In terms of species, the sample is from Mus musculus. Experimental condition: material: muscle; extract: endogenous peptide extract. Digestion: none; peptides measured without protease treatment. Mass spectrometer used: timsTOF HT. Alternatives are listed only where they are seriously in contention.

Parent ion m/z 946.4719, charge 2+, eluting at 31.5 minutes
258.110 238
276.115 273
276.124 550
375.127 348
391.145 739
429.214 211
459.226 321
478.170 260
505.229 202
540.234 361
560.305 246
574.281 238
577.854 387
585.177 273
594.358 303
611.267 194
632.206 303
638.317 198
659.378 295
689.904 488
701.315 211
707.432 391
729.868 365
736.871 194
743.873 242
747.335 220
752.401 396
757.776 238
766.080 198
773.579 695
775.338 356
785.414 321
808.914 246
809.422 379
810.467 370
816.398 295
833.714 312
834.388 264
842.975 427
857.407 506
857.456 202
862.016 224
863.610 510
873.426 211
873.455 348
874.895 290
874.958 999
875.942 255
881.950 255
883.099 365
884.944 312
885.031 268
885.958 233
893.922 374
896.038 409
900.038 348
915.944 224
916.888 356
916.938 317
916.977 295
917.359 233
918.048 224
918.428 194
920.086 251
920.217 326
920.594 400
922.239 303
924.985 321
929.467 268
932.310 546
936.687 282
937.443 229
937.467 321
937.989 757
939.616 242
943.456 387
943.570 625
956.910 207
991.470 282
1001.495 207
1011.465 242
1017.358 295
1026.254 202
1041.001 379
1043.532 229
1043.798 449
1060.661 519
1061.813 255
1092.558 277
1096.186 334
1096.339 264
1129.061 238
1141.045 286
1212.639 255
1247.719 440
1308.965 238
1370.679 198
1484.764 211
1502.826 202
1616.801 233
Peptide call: IESQDAGIKTITMLDEQ
Conf.: probable, 90%
Modified residues: none
Chemical formula: C79H134N20O31S
Calculated monoisotopic mass: 1890.9245 Da
Mass error: +2.5 ppm
Cleavages seen: 5 of 16
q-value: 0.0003
Species: Mus musculus
Measured neutral mass: 1890.929 Da
Order taken from the database: I1-G7, I8-T10, I11-L14
Ion assignments: y2-H2O (258.110), y2 (276.115), y3 (391.145), b7 (701.315), b15²⁺ (808.914), b15²⁺ isotope (809.422), y15-H2O²⁺ (816.398), b16²⁺ (873.426), parent-H2O²⁺ (937.467), b10 (1043.532), b13-H2O (1370.679), b14-NH3 (1484.764), b15 (1616.801)